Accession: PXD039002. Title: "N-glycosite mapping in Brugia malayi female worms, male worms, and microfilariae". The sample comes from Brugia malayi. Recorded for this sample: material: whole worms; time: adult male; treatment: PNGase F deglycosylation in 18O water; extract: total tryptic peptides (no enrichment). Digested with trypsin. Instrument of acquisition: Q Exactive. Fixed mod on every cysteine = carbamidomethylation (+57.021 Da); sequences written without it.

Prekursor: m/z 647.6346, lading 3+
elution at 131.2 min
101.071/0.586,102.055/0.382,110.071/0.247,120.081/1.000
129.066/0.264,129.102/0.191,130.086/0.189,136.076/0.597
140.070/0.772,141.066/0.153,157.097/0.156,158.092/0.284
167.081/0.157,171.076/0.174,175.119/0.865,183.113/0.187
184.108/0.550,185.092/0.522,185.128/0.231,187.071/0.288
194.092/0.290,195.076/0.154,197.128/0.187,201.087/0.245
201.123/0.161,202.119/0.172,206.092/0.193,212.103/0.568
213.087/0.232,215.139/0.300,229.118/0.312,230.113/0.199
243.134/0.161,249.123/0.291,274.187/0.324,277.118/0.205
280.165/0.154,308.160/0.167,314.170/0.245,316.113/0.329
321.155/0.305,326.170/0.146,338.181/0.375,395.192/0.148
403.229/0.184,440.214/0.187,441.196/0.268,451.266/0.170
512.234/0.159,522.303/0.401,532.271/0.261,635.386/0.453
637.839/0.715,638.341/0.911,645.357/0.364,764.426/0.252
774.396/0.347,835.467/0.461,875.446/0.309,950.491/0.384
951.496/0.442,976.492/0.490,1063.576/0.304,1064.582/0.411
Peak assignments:
y1 +R 175.119
y2 +V 274.187
y3 +E 403.229
y3++ 202.119
y4 +E 532.271
y5 +L 645.357
y6 +E 774.396
y7 +T 875.446
y8 +T 976.492
b2 +FE 277.118
y1-NH3 158.092
a2 249.123
Imm-Q 101.071
Imm-E 102.055
Imm-F 120.081
Assignment: FEQDGM(+15.99)LQTTELEEVR
Est. probability: 99%
Runners-up: none found
Formula: C81H129N21O32S
Calculated mass: 1939.8833 Da
Precursor mass error: -0.7 ppm
Explained intensity: 29%
Order not shown by the fragments: F1-E2, Q3-Q8
Likely co-fragmented peptide: QTLDAEIAIYR, 2+, precursor 646.85. Ions: b2 230.113, y2 338.181, y3 451.266, y4 522.303, y5 635.386, y6 764.426, y7 835.467, y8 950.491, y9 1063.576